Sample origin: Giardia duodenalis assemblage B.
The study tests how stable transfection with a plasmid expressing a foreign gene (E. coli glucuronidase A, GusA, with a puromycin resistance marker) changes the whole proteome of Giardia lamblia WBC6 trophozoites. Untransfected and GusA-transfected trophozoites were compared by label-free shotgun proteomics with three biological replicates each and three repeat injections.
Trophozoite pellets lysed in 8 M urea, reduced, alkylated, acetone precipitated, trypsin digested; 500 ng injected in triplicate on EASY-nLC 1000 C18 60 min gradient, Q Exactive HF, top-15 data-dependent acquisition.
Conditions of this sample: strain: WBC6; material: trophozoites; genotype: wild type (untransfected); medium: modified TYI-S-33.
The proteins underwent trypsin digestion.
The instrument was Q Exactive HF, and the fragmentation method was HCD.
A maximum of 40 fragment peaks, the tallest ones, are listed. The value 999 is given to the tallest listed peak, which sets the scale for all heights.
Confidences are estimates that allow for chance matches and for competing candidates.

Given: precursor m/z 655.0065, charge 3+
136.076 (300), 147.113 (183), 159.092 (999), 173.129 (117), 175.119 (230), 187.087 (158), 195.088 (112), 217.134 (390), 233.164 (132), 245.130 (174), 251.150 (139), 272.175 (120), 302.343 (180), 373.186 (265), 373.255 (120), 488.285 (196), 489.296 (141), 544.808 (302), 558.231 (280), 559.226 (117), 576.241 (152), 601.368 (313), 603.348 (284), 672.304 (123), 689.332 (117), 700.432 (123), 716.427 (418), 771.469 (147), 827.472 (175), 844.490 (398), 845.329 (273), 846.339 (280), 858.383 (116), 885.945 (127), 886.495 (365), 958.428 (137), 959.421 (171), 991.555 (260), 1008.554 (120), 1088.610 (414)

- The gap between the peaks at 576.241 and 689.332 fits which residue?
  Between the peaks lies a gap of 113.091, matching leucine or isoleucine (L/I), for which the residue mass is 113.084.

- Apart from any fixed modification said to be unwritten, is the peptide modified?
  No, nothing to report.

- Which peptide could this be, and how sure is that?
  1. EANNFLWPFQLNSAALK, probability 0.99

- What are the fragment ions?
    147.113 y1
  159.092 W immonium
  217.134 PF-CO internal
  245.130 PF internal
  373.186 PFQ internal
  489.296 y5
  544.808 y10²⁺
  558.231 b5-H2O
  576.241 b5
  603.348 y6
  672.304 b6-NH3
  689.332 b6
  716.427 y7
  827.472 y8-NH3
  844.490 y8
  858.383 b7-NH3
  991.555 y9
  1088.610 y10

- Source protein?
  LSU ribosomal protein L7 (QR46_0453, A0A132NZG5), residues 192 to 208.

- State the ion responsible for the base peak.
  You are looking at W immonium at m/z 159.092, which corresponds to the immonium ion of tryptophan.

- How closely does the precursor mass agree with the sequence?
  m/z (calc) = 655.0073; error = -1.2 ppm.

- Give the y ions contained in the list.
  y1, y5, y6, y7, y8, y9 and y10.